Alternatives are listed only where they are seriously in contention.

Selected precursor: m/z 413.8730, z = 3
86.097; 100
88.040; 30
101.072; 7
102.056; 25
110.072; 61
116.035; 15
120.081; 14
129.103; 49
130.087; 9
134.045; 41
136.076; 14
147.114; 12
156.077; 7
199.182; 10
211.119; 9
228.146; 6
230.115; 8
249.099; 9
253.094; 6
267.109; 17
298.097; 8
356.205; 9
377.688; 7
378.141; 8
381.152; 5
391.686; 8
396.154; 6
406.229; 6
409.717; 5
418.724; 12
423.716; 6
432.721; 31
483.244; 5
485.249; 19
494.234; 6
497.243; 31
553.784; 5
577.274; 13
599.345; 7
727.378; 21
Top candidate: ARQELEHELD (99%)
Modified residues: none
Chemical formula: C51H82N16O20
Theoretical neutral mass: 1238.5891 Da
Error: +6.5 ppm
Matched intensity: 68%
Bond coverage: 7 of 9
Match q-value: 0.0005
Species: Nematostella vectensis
Peptide ends: one end was not made by the enzyme
Stretches of unproven order: A1-R2, L5-E6
Ion assignments:
86.097; 100 imm L/I
88.040; 30 imm D
101.072; 7 imm Q
102.056; 25 imm E
110.072; 61 imm H
116.035; 15 y1-H2O
120.081; 14 n/a
129.103; 49 n/a
130.087; 9 n/a
134.045; 41 y1
136.076; 14 n/a
147.114; 12 n/a
156.077; 7 n/a
199.182; 10 n/a
211.119; 9 b2-NH3
228.146; 6 b2
230.115; 8 n/a
249.099; 9 int EH-H2O
253.094; 6 n/a
267.109; 17 int EH
298.097; 8 n/a
356.205; 9 b3
377.688; 7 n/a
378.141; 8 int EHE-H2O
381.152; 5 n/a
391.686; 8 n/a
396.154; 6 int EHE
406.229; 6 n/a
409.717; 5 n/a
418.724; 12 n/a
423.716; 6 b7-H2O^2
432.721; 31 b7^2
483.244; 5 n/a
485.249; 19 b4
494.234; 6 n/a
497.243; 31 b8^2
553.784; 5 b9^2
577.274; 13 n/a
599.345; 7 n/a
727.378; 21 b6

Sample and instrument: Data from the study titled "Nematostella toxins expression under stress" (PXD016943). The sample originates from Nematostella vectensis. Sample details: material: whole polyps (3 females pooled); strain: North Carolina population; treatment: control (20 °C, normal conditions). Proteolysis was carried out with trypsin. Data were collected with HCD fragmentation on Q Exactive.